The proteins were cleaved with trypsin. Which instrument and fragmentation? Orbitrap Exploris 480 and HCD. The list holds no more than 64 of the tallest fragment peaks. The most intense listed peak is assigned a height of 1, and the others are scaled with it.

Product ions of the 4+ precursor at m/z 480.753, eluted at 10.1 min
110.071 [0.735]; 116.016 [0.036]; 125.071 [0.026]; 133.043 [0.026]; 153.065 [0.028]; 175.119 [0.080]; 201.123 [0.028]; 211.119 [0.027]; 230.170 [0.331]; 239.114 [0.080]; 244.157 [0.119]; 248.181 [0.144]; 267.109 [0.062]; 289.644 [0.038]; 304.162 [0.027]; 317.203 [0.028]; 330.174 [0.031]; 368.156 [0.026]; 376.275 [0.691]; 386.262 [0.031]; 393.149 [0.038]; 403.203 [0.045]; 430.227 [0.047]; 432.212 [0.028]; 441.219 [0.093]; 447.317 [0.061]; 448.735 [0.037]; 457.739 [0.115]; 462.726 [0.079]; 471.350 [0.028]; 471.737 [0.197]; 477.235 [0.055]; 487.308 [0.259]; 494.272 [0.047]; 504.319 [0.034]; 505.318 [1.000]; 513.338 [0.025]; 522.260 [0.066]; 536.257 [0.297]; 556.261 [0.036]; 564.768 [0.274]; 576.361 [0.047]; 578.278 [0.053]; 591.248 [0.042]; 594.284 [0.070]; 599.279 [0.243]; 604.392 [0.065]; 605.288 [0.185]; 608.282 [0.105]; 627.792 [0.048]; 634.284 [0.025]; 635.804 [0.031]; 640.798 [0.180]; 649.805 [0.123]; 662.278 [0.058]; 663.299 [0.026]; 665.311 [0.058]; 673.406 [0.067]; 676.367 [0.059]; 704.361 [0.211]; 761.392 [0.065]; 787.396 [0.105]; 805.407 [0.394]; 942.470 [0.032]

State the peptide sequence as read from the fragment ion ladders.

Precursor record: m/z 480.753 | charge 4+ | neutral mass 1918.983 Da.

y series, read from the C-terminus, beginning at water plus a proton (19.018):
y1 376.275: +357.257 = K(+229.16)
y2 505.318: +129.043 = E
y3 604.392: +99.074 = V
From the last y ion to the whole peptide (MH+): 1315.60 = an open gap

b ladder from the N-terminus, baseline proton = 1.007:
b1 317.203: +316.196 = S with the terminal +229.16
b2 477.235: +160.032 = C(+57.02)
b3 605.288: +128.053 = Q
b4 704.361: +99.073 = V
b5 805.407: +101.046 = T
b6 942.470: +137.063 = H

The complement of y 604.392 lies 374.14 from b 942.470: an open gap

Together the steps give (+229.16)-SC(+57.02)QVTH[374.14 Da]VEK(+229.16), with each open stretch written as its mass.

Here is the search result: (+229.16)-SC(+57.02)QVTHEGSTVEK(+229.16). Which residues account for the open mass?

Gap 374.14 -> EGST (374.144)
Calculated mass 1918.982 Da; observed 1918.983 Da.

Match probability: 99%
Fragment matches: 376.275: y1, 505.318: y2, 604.392: y3, 317.203: b1, 477.235: b2, 605.288: b3, 704.361: b4, 805.407: b5, 942.470: b6, 471.737: b6(2+), 536.257: b7(2+), 564.768: b8(2+), 608.282: b9(2+), 487.308: y2-H2O, 244.157: y2-H2O(2+), 787.396: b5-H2O, 462.726: b6-H2O(2+), 556.261: b8-NH3(2+), 599.279: b9-H2O(2+), 649.805: b10-H2O(2+), 676.367: a4, 201.123: internal VT, 211.119: internal TH-CO, 239.114: internal TH, 267.109: internal HE, 368.156: internal THE, 110.071: H immonium, 133.043: C(cam) immonium, 230.170: cleaved tag